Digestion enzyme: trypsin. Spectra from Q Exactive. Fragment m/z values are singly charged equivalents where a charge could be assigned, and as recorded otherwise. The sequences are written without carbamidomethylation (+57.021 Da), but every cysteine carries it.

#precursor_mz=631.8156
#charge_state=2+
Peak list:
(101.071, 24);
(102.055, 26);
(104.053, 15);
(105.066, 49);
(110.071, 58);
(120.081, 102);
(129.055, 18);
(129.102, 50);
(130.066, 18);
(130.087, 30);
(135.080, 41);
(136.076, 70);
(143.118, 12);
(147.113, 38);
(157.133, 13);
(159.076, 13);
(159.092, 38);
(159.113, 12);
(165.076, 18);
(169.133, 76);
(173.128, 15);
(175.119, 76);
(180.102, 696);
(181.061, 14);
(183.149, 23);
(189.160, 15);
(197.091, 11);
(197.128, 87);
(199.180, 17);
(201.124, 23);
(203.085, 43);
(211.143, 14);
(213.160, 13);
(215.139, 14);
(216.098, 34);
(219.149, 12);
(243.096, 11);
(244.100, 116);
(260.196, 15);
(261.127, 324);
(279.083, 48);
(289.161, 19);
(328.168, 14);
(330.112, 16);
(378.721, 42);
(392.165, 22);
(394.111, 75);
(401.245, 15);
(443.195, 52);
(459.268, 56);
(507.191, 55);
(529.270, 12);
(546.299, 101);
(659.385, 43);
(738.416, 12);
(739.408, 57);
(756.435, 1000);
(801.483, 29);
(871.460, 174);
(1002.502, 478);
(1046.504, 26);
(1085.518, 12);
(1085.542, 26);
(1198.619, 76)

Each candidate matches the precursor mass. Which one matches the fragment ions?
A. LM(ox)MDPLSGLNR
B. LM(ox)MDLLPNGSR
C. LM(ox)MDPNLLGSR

Pick A, LM(ox)MDPLSGLNR. Match counts for b and y ions: 12 for A, 8 for B and 9 for C.

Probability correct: 0.99
Explained peaks: 175.12 (y1), 289.16 (y2), 459.27 (y4), 546.30 (y5), 659.39 (y6), 756.44 (y7), 378.72 (y7++), 871.46 (y8), 1002.50 (y9), 261.13 (b2), 392.17 (b3), 507.19 (b4), 529.27 (y5-NH3), 739.41 (y7-NH3), 1085.54 (y10-CH4SO), 197.13 (b2-CH4SO), 328.17 (b3-CH4SO), 443.20 (b4-CH4SO), 173.13 (internal-LS-CO), 183.15 (internal-PL-CO), 201.12 (internal-LS), 211.14 (internal-PL), 279.08 (internal-M(ox)M), 394.11 (internal-M(ox)MD), 104.05 (immonium M)